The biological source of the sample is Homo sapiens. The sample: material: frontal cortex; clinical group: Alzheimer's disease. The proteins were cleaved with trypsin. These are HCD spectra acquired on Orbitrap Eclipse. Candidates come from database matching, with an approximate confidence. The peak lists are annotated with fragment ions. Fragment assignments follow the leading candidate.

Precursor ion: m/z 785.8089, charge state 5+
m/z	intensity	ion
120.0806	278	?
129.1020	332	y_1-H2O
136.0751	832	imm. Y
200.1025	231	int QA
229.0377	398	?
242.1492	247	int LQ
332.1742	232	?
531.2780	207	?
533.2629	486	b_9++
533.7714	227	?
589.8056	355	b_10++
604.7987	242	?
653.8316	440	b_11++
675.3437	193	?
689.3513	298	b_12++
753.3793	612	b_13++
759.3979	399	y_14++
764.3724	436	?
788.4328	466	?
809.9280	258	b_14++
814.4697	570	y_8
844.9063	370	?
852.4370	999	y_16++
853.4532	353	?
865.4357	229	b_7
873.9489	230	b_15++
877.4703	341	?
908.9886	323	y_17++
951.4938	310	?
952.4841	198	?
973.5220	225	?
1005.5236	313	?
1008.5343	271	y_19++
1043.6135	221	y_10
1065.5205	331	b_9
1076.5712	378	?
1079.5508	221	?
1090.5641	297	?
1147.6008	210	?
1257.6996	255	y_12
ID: KVHEEEIAELQAQIQYAQISVEMDVTKPDLSAALK, 90%
Precursor error: -2.8 ppm; Matched intensity: 57%; Cleavages seen: 15 of 34; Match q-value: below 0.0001; From protein: Neurofilament light polypeptide (NEFL, P07196); Position in protein: 225-259; Organism: Homo sapiens; Order taken from the database: K1-I7, A8-E9, A17-Q18, S20-V21, E22-M23, D24-V25, T26-K27, P28-K35